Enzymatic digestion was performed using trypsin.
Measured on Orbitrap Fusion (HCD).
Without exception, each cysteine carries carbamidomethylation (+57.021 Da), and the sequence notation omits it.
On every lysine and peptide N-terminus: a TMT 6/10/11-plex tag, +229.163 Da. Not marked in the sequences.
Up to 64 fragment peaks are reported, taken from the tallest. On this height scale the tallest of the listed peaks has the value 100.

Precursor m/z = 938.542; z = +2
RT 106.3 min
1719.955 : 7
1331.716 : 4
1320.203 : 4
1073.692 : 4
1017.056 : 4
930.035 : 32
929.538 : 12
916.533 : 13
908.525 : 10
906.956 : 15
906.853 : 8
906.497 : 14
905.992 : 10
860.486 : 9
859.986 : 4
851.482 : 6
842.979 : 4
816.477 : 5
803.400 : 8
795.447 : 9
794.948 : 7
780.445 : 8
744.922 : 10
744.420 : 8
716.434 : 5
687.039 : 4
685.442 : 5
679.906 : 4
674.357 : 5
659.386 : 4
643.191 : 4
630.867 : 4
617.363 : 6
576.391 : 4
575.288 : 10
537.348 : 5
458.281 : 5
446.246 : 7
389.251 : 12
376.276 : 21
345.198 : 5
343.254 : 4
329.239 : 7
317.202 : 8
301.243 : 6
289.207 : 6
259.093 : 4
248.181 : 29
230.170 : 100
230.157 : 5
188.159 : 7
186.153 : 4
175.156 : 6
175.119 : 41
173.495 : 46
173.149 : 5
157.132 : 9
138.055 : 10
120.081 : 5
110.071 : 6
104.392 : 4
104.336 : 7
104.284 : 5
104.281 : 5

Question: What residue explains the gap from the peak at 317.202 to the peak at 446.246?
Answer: Between the peaks lies a gap of 129.044, matching glutamate (E), for which the residue mass is 129.043.

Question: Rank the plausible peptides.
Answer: SEEVEKVVETIR
Probability correct: 0.99

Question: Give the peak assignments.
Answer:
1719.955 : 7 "unassigned"
1331.716 : 4 "unassigned"
1320.203 : 4 "unassigned"
1073.692 : 4 "y7"
1017.056 : 4 "unassigned"
930.035 : 32 "precursor-NH3^2"
929.538 : 12 "precursor-H2O^2"
916.533 : 13 "unassigned"
908.525 : 10 "unassigned"
906.956 : 15 "unassigned"
906.853 : 8 "unassigned"
906.497 : 14 "unassigned"
905.992 : 10 "unassigned"
860.486 : 9 "unassigned"
859.986 : 4 "unassigned"
851.482 : 6 "b11^2"
842.979 : 4 "b11-NH3^2"
816.477 : 5 "unassigned"
803.400 : 8 "b5"
795.447 : 9 "b10^2+i"
794.948 : 7 "b10^2"
780.445 : 8 "y11^2"
744.922 : 10 "b9^2+i"
744.420 : 8 "b9^2"
716.434 : 5 "y6"
687.039 : 4 "unassigned"
685.442 : 5 "internal VEKV"
679.906 : 4 "b8^2"
674.357 : 5 "b4"
659.386 : 4 "unassigned"
643.191 : 4 "unassigned"
630.867 : 4 "unassigned"
617.363 : 6 "y5"
576.391 : 4 "unassigned"
575.288 : 10 "b3"
537.348 : 5 "y7^2"
458.281 : 5 "unassigned"
446.246 : 7 "b2"
389.251 : 12 "y3"
376.276 : 21 "unassigned"
345.198 : 5 "unassigned"
343.254 : 4 "unassigned"
329.239 : 7 "unassigned"
317.202 : 8 "b1"
301.243 : 6 "unassigned"
289.207 : 6 "a1"
259.093 : 4 "unassigned"
248.181 : 29 "unassigned"
230.170 : 100 "whole tag"
230.157 : 5 "unassigned"
188.159 : 7 "unassigned"
186.153 : 4 "unassigned"
175.156 : 6 "unassigned"
175.119 : 41 "y1"
173.495 : 46 "unassigned"
173.149 : 5 "unassigned"
157.132 : 9 "unassigned"
138.055 : 10 "unassigned"
120.081 : 5 "unassigned"
110.071 : 6 "unassigned"
104.392 : 4 "unassigned"
104.336 : 7 "unassigned"
104.284 : 5 "unassigned"
104.281 : 5 "unassigned"

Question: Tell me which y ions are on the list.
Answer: y1, y3, y5, y6, y7 and y11.

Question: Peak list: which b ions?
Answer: b1, b2, b3, b4, b5, b8, b9, b10 and b11.

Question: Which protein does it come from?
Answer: D-beta-hydroxybutyrate dehydrogenase, mitochondrial (BDH1, A0A8D1QNX0), residues 141 to 152; number of other genes with the same peptide: 4.

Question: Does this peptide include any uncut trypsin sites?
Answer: The missed-cleavage count is 1, with no cut after K6.